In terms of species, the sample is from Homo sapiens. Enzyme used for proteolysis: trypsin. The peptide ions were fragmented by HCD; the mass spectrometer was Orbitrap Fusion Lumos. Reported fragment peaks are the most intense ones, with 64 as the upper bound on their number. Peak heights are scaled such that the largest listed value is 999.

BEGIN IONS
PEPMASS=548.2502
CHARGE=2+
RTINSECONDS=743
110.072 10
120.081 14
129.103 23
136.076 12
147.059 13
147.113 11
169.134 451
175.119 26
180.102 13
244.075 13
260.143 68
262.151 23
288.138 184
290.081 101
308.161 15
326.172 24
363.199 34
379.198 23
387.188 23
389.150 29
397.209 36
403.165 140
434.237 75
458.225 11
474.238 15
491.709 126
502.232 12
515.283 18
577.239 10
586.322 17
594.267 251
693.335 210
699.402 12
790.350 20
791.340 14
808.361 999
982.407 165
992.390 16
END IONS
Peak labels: none made
Top candidate: not identified